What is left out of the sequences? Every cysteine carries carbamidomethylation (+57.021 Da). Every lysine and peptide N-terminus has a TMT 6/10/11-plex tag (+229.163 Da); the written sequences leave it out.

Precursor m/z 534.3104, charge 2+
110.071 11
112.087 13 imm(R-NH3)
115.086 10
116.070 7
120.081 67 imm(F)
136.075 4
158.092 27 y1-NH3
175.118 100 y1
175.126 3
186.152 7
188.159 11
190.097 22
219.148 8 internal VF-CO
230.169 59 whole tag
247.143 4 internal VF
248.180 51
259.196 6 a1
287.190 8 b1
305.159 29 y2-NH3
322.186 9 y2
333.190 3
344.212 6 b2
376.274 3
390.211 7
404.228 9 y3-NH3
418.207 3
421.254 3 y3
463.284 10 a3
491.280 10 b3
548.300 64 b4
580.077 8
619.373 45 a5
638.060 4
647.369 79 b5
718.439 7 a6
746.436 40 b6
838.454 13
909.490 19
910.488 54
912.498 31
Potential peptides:
  GGFGVVFR, very strong
Modifications: only the fixed ones
Chemical formula: C48[13C]4H79N12[15N]O11
Calculated monoisotopic mass: 1066.6127 Da
Error: -6.0 ppm
Backbone bonds with an ion: 7 of 7
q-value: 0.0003
Protein match: Receptor-interacting serine/threonine-protein kinase 3 (Ripk3, Q9QZL0)
Stretches of unproven order: none

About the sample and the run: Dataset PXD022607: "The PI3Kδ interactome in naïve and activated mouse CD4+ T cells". Sample source (organism): Mus musculus. Conditions of this sample: material: CD4+ T cell blasts; extract: streptavidin affinity purification; mixed: p110δ-AviTag vs control pull-down, unstimulated vs TCR-stimulated. The proteins were cleaved with trypsin. MS/MS on Q Exactive Plus, fragmentation by HCD.